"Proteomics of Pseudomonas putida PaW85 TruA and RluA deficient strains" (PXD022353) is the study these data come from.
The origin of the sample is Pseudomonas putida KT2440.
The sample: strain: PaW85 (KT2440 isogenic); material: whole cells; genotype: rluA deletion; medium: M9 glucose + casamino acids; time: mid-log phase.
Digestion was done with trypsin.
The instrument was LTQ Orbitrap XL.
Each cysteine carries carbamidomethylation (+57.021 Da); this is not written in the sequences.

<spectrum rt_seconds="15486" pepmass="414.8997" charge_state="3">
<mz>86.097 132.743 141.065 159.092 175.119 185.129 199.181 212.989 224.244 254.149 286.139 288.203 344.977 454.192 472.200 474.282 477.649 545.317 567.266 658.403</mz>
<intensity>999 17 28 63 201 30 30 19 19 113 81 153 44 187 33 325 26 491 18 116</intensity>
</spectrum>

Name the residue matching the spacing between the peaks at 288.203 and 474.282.
Spacing 186.079 -> tryptophan (W), residue mass 186.079.

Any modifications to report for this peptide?
None to report.

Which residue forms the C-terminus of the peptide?
Arginine, R.

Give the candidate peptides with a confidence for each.
EGIDGLLAWLR
Certainty: very strong, 99%
Other possibilities: none found

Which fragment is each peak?
86.10 [Imm-L/I]; 545.32 [y4]; 474.28 [y3]; 175.12 [y1]; 454.19 [b5-H2O]; 288.20 [y2]; 658.40 [y5]; 286.14 [internal GID]; 159.09 [Imm-W]; 472.20 [b5]; 185.13 [internal LA]

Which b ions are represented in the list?
b5.

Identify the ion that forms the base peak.
It is Imm-L/I at m/z 86.097: the immonium ion of leucine or isoleucine.

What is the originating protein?
tRNA uridine(34) hydroxylase (trhO, Q88M17), residues 55 to 65.